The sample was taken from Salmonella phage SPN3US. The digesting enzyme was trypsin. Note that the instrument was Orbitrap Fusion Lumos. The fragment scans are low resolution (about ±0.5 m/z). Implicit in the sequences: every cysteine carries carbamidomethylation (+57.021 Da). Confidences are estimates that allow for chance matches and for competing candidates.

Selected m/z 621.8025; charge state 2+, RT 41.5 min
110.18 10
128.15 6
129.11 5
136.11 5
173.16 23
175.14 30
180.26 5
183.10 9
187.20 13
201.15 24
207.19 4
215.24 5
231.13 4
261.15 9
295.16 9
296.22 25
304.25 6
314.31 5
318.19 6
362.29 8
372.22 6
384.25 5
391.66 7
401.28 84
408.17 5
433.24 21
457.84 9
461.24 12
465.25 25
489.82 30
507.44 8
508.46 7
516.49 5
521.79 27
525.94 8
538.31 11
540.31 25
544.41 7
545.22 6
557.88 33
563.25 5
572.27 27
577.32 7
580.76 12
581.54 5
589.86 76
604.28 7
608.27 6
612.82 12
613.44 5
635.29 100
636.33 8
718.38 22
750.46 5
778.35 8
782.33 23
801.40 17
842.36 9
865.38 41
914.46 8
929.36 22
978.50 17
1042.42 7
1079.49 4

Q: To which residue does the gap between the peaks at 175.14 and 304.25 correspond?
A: Spacing 129.11 -> glutamate (E), residue mass 129.04.

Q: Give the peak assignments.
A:
- immonium H, 110.18
- a2, 173.16
- y1, 175.14
- b2-H2O, 183.10
- b2, 201.15
- b3-H2O, 296.22
- y2, 304.25
- b3, 314.31
- y5²⁺, 318.19
- y3-NH3, 384.25
- y6²⁺, 391.66
- y3, 401.28
- a4, 433.24
- b4, 461.24
- y7²⁺, 465.25
- y8²⁺, 521.79
- y4, 538.31
- y9-H2O²⁺, 563.25
- y9²⁺, 572.27
- b5, 608.27
- parent-H2O²⁺, 612.82
- y5, 635.29
- y5 iso1, 636.33
- y6, 782.33
- b7, 842.36
- y7, 929.36
- y8, 1042.42

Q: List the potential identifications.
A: VTIM[+15.9949]M[+15.9949]PHPER (confidence 0.99)

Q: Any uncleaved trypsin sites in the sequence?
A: Zero missed sites.

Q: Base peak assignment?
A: m/z 635.29: y5, the last 5 residues (PHPER), charge 1+.